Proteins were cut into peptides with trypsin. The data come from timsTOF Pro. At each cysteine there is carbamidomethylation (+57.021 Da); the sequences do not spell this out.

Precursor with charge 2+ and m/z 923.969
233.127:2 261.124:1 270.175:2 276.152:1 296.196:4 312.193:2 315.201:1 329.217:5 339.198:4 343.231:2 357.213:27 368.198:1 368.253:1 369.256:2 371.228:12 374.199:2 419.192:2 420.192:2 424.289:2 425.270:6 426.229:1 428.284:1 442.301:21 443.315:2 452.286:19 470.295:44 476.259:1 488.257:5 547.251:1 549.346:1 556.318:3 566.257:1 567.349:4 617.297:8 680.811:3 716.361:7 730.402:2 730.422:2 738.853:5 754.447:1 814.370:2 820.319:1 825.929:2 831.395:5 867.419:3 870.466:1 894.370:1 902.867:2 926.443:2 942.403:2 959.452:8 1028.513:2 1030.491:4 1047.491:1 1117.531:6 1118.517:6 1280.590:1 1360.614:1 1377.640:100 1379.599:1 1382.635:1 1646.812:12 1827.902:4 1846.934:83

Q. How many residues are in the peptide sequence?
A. It has 17 residues.

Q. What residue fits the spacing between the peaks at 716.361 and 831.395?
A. The gap amounts to 115.034; the matching residue is aspartate (D) at residue mass 115.027.

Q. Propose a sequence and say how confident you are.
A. ISLGVPYSAQDVENAQR
ID confidence: 99%

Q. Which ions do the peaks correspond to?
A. 233.127 = internal PY-CO | 261.124 = internal PY | 296.196 = b3-H2O+ | 343.231 = a4+ | 357.213 = internal SLGV | 371.228 = b4+ | 419.192 = internal PYSA | 442.301 = a5+ | 452.286 = b5-H2O+ | 470.295 = b5+ | 488.257 = y4+ | 547.251 = internal PYSAQ | 549.346 = b6-H2O+ | 567.349 = b6+ | 617.297 = y5+ | 680.811 = y12-NH3++ | 716.361 = y6+ | 730.422 = b7+ | 738.853 = y13++ | 814.370 = y7-NH3+ | 831.395 = y7+ | 867.419 = y16++ | 870.466 = b9-H2O+ | 959.452 = y8+ | 1030.491 = y9+ | 1117.531 = y10+ | 1280.590 = y11+ | 1360.614 = y12-NH3+ | 1377.640 = y12+ | 1646.812 = y15+ | 1846.934 = prec+

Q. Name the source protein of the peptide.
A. cytochrome-c oxidase (SAMN05444388_105281, A0A1M5PA30), residues 644 to 660.

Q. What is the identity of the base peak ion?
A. Peak at m/z 1377.640, assigned y12+: the last 12 residues (PYSAQDVENAQR), charge 1+.